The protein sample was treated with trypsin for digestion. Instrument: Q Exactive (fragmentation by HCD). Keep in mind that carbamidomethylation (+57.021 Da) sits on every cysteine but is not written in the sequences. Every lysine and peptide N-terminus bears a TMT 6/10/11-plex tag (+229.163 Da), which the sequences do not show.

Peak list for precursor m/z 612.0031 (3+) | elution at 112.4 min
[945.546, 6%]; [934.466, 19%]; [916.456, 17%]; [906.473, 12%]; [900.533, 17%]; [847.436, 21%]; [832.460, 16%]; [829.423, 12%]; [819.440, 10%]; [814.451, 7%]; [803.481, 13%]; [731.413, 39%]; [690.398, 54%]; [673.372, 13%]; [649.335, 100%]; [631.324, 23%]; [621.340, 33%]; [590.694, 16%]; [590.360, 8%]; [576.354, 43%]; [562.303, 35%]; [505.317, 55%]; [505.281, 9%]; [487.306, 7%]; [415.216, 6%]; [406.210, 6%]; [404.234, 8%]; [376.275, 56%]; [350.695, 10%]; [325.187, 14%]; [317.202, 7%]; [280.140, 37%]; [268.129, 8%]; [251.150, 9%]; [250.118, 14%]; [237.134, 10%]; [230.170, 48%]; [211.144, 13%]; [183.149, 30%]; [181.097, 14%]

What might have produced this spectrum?
SSTGSPTSPLNAEK (near certain)

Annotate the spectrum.
PL-CO internal at 183.149; PL internal at 211.144; cleaved tag at 230.170; b1 at 317.202; PLN internal at 325.187; y1 at 376.275; b2 at 404.234; y2-H2O at 487.306; b3 at 505.281; y2 at 505.317; b4 at 562.303; y3 at 576.354; a5 at 621.340; b5-H2O at 631.324; b5 at 649.335; y4-NH3 at 673.372; y4 at 690.398; y5 at 803.481; a7 at 819.440; b7-H2O at 829.423; b7 at 847.436; y6 at 900.533; a8 at 906.473; b8-H2O at 916.456; b8 at 934.466

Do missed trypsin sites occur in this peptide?
Missed sites: 0.

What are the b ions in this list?
b1, b2, b3, b4, b5, b7 and b8.